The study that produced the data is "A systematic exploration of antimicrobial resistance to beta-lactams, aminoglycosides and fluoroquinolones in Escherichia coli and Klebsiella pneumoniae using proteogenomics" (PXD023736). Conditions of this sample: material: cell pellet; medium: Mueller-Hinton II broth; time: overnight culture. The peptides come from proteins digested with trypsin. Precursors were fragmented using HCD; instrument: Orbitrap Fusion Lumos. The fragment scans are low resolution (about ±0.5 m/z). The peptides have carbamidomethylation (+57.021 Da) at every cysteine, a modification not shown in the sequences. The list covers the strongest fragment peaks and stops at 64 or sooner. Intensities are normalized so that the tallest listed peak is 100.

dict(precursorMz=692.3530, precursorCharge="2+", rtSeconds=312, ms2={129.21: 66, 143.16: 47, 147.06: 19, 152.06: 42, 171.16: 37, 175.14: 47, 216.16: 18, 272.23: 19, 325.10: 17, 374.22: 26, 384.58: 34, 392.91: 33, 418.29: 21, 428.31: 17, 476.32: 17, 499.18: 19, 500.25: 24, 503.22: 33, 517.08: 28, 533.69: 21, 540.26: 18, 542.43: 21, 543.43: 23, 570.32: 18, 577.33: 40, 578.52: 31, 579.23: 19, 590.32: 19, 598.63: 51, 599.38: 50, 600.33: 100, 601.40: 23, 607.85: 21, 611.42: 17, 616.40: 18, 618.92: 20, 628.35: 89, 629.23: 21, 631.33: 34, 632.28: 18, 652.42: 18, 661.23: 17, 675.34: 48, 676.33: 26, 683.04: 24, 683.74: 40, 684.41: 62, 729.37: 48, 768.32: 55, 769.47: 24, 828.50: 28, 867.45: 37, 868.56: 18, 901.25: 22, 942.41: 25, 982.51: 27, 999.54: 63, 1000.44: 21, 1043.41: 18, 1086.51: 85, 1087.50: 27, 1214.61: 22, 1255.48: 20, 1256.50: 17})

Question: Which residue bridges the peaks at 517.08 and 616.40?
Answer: The peaks are 99.32 apart, matching valine (V) with residue mass 99.07.

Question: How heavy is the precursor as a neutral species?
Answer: Multiplying (m/z − 1.00728) by 2 gives a neutral mass of 1382.691 Da.

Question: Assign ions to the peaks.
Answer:
ion	m/z
y(1)+ +R	175.14
y(5)+	503.22
y(6)+ +Q	631.33
y(7)+ +H	768.32
y(7)++	384.58
y(8)+ +V	867.45
y(9)+ +D	982.51
y(10)++ +T	542.43
y(12)+ +GD	1255.48
y(12)++	628.35
b(5)+	517.08
b(6)+ +V	616.40
b(5)-H2O+	499.18
b(5)-NH3+	500.25
a(4)+	374.22
y(6)+ 13C	632.28
y(7)+ 13C	769.47
y(8)+ 13C	868.56
y(12)+ 13C	1256.50

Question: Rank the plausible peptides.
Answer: KGDTDVHQSALGR
Confidence: very strong, 99%
Other possibilities: nothing close

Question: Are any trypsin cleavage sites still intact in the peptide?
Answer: The sequence shows 1: after K1.

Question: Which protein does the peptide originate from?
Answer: RecBCD enzyme subunit RecB (recB, P08394), residues 828 to 840.

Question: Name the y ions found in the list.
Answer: y1, y5, y6, y7, y8, y9, y10 and y12.